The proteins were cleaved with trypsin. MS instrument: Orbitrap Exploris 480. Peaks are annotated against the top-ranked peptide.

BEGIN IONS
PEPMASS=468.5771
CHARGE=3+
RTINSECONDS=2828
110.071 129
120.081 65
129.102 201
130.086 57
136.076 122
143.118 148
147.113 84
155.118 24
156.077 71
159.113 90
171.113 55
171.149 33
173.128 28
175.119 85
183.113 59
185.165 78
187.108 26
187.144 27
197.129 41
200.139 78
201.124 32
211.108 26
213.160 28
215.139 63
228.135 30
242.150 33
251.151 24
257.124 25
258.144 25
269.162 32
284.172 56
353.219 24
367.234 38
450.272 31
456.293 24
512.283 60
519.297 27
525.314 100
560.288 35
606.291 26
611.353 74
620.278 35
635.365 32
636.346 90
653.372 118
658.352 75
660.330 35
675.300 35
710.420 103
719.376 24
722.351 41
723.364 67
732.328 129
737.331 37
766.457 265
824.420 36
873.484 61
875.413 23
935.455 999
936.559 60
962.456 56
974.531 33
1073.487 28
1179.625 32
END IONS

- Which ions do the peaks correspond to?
  y(1) +K at 147.113 | y(4) +HVE at 512.283 | y(5) +V at 611.353 | y(6) +V at 710.420 | y(7) +Y at 873.484 | y(8) +T at 974.531 | b(2) +LN at 228.135 | y(1)-18 at 129.102 | y(1)-17 at 130.086 | y(2)-18 at 258.144 | b(2)-17 at 211.108 | b(8)-17 at 875.413 | a(2) at 200.139 | immonium H at 110.071 | immonium Y at 136.076

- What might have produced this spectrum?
  LNSDTYVVHVEK (almost certain)